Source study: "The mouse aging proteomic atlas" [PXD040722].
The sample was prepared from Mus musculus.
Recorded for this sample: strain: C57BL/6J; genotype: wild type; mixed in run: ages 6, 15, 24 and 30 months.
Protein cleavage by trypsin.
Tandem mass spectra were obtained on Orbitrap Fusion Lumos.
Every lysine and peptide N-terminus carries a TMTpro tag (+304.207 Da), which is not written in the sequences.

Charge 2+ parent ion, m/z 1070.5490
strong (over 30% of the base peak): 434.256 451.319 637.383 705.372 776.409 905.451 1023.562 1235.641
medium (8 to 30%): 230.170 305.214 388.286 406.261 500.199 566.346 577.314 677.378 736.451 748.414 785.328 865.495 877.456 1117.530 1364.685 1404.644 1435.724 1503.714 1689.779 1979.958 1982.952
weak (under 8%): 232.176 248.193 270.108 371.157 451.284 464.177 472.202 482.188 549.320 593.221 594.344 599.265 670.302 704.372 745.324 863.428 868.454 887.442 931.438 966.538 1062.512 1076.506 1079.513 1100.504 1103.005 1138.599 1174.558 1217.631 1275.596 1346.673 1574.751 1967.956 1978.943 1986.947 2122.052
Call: EE(me)QAEPDGTEVADK
Reliability: very likely
Next best: -
Elemental formula: C78[13C]14H148N18[15N]4O35
Theoretical neutral mass: 2139.0829 Da
Mass error: +0.3 ppm
Matched intensity: 85%
Bond coverage: 13 of 13
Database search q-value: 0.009
Precursor neutral mass: 2139.083 Da
Fragment annotation: b5 905.45, y1 451.32, y9 1235.64, b3 705.37, b1 434.26, b4 776.41, y3 637.38, y7 1023.56, y2 566.35, b7 1117.53, b2 577.31, cleaved tag 305.21, y4 736.45, a5 877.46, a3 677.38, b10 1404.64, a1 406.26, a4 748.41, y11 1435.72, y5 865.50, y10 1364.69, b11 1503.71, int PDGTE 500.20, b13 1689.78, y9-H2O 1217.63, y10-H2O 1346.67, b12 1574.75, int PDGT 371.16, b9 1275.60, int PDGTEV 599.27, b8 1174.56, a2 549.32, y6 966.54, int E(me)QAE 472.20, y8 1138.60, b5-H2O 887.44, b7-NH3 1100.50, int PDG 270.11